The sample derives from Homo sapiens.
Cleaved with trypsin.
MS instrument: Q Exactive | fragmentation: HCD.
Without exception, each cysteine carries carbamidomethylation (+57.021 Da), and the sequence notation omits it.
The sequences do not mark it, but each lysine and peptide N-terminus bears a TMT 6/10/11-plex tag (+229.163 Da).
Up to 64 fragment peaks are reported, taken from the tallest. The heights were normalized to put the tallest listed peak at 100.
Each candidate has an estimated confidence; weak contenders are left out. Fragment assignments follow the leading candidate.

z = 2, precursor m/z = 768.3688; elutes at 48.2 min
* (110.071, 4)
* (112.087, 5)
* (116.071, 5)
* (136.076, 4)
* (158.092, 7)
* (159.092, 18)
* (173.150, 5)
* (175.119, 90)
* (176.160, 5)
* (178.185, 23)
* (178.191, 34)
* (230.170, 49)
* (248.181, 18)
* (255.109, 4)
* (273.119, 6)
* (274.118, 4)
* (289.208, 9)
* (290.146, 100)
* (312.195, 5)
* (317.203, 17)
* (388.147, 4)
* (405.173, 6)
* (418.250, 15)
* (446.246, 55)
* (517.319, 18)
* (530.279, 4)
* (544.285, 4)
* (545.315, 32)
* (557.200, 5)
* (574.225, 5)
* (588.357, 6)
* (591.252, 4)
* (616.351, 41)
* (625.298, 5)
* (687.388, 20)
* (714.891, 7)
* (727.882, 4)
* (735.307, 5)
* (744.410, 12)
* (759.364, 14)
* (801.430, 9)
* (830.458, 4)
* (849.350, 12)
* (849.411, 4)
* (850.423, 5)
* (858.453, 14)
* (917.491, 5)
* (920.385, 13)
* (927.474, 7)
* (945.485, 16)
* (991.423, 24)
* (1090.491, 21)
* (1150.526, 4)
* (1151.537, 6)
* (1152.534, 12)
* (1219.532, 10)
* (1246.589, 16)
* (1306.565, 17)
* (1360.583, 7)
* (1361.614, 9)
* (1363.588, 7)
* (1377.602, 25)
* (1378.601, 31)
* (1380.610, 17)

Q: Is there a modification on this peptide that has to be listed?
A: No, there is none to report.

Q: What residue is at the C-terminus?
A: R = arginine.

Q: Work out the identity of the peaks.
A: y1+ +R = 175.119, y2+ +D = 290.146, y3+ +D = 405.173, y4+ +W = 591.252, y6+ +GS = 735.307, y8+ +GG = 849.350, y9+ +A = 920.385, y10+ +A = 991.423, y11+ +V = 1090.491, y12+ +E = 1219.532, b1+ +S = 317.203, b2+ +E = 446.246, b3+ +V = 545.315, b4+ +A = 616.351, b5+ +A = 687.388, b6+ +G = 744.410, b7+ +G = 801.430, b8+ +G = 858.453, b9+ +S = 945.485, b11+ +WD = 1246.589, b12+ +D = 1361.614, y1-NH3+ = 158.092, y2-NH3+ = 273.119, y3-NH3+ = 388.147, y4-NH3+ = 574.225, b9-H2O+ = 927.474, a1+ = 289.208, a2+ = 418.250, a3+ = 517.319, a4+ = 588.357, a8+ = 830.458, a9+ = 917.491, precursor-H2O++ = 759.364, int SW = 274.118, R-NH3 immonium = 112.087, W immonium = 159.092, cleaved tag = 230.170

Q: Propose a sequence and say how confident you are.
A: SEVAAGGGSWDDR
Confidence: high

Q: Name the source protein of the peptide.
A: Microtubule-associated protein 1S (MAP1S, Q66K74), residues 313 to 325.